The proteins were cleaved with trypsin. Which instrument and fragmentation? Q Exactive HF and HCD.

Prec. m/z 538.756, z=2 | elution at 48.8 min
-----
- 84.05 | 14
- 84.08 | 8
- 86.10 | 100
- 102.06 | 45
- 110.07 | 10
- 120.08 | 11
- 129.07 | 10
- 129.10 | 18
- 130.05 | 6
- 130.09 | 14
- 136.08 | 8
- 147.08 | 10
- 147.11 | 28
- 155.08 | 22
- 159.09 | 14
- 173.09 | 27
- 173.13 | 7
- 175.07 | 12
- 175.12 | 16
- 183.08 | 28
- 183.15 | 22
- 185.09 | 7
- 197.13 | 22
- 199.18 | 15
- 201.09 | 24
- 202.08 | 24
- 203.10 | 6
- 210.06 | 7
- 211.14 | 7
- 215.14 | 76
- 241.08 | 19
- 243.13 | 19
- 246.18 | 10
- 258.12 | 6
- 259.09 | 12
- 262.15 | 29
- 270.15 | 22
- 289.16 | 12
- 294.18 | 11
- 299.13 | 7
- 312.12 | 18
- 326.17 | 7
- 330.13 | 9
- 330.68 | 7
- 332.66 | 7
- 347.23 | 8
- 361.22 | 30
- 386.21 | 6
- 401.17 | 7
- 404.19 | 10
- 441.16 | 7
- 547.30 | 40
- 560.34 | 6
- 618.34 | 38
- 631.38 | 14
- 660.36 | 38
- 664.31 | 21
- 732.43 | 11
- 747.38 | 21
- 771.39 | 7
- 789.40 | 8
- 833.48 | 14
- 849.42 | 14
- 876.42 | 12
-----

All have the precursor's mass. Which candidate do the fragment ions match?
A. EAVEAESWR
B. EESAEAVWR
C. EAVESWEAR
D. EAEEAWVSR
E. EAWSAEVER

D (EAEEAWVSR). Ion matches (b and y): 3 for A, 3 for B, 3 for C, 9 for D and 3 for E.

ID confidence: near certain, 99%
Identified fragments:
175.12,y1
262.15,y2
361.22,y3
547.30,y4
618.34,y5
747.38,y6
876.42,y7
201.09,b2
330.13,b3
183.08,b2-H2O
312.12,b3-H2O
441.16,b4-H2O
102.06,a1
173.09,a2
401.17,int. AEEA
84.05,immonium E-H2O
159.09,immonium W